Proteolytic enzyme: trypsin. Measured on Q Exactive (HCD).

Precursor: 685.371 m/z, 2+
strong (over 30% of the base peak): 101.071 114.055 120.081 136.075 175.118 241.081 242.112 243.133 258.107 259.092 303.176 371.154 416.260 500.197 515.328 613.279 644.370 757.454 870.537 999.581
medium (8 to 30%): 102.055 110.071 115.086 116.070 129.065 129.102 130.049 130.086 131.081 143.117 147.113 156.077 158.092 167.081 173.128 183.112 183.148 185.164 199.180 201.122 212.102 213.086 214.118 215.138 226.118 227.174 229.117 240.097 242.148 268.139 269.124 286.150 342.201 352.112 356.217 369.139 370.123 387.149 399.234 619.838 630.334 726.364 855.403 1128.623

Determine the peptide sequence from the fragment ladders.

The 2+ precursor ion, m/z 685.371, has neutral mass 1368.727 Da.

From a start of water plus a proton (19.018), the y ions read from the C-terminal end:
y1 175.118: +156.100 = R
y2 303.176: +128.058 = Q
y3 416.260: +113.084 = L/I
y4 515.328: +99.068 = V
y5 644.370: +129.042 = E
y6 757.454: +113.084 = L/I
y7 870.537: +113.083 = L/I
y8 999.581: +129.044 = E
y9 1128.623: +129.042 = E
Step from the last y ion to MH+: 241.11 = unidentified residues

b ions: N-terminus first, starting mass one proton (1.007):
b1 114.055: +113.048 = A with the terminal +42.01
b2 242.112: +128.057 = Q
b3 371.154: +129.042 = E
b4 500.197: +129.043 = E
b5 613.279: +113.082 = L/I
b6 726.364: +113.085 = L/I
b7 855.403: +129.039 = E

Assigned peptide [+42.0106]-AQEELLEVLQR, theoretical mass 1368.725 Da. These steps cannot tell L from I.

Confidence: near certain
Peaks accounted for:
- 101.071: imm(Q)
- 102.055: imm(E)
- 114.055: b1+
- 158.092: y1-NH3+
- 175.118: y1+
- 199.180: internal LL-CO
- 201.122: internal EV-CO
- 214.118: a2+
- 215.138: internal EL-CO
- 227.174: internal LL
- 229.117: internal EV
- 240.097: internal QE-H2O
- 241.081: internal EE-H2O
- 242.112: b2+
- 242.148: internal LQ
- 243.133: internal EL
- 258.107: internal QE
- 259.092: internal EE
- 286.150: y2-NH3+
- 303.176: y2+
- 342.201: internal LEV
- 356.217: internal ELL
- 369.139: internal QEE-H2O
- 371.154: b3+
- 387.149: internal QEE
- 399.234: y3-NH3+
- 416.260: y3+
- 500.197: b4+
- 515.328: y4+
- 613.279: b5+
- 619.838: y10-H2O++
- 644.370: y5+
- 726.364: b6+
- 757.454: y6+
- 855.403: b7+
- 870.537: y7+
- 999.581: y8+
- 1128.623: y9+